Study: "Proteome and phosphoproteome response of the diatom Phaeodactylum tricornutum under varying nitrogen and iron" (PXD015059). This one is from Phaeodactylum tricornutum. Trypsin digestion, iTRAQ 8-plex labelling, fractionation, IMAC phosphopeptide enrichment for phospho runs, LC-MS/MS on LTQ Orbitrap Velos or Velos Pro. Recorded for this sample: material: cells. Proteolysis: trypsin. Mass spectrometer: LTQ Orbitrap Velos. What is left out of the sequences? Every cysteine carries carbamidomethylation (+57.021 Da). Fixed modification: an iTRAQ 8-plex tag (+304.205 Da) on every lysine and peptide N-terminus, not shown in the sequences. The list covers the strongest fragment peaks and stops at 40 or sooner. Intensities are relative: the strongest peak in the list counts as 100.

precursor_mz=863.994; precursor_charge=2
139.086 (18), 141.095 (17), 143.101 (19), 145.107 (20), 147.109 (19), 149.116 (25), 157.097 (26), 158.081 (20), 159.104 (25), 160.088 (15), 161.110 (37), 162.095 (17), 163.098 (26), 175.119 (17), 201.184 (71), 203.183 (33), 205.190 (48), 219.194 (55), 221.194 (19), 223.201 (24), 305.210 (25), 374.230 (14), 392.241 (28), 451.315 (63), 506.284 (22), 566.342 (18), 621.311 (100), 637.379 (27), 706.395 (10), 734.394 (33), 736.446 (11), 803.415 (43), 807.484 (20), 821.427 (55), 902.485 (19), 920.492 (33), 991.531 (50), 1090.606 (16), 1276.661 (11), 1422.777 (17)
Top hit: SNDLSVAVADK
ID confidence: 0.99
Modified residues: only the fixed ones | Chemical formula: C60[13C]14H127N19[15N]2O25 | Theoretical neutral mass: 1725.9722 Da | Share of listed intensity explained: 50% | Bonds covered: 10 of 10 | Protein match: Nop domain-containing protein (PHATRDRAFT_19552, B7FW92) | Location: 86-96 | Protein's organism: Phaeodactylum tricornutum | Measured neutral mass: 1725.973 Da | Order taken from the database: none
Labelled peaks: 305.210 [cleaved tag], 392.241 [b1], 451.315 [y1], 506.284 [b2], 566.342 [y2], 621.311 [b3], 637.379 [y3], 706.395 [a4], 734.394 [b4], 736.446 [y4], 803.415 [b5-H2O], 807.484 [y5], 821.427 [b5], 902.485 [b6-H2O], 920.492 [b6], 991.531 [b7], 1090.606 [b8], 1276.661 [b10]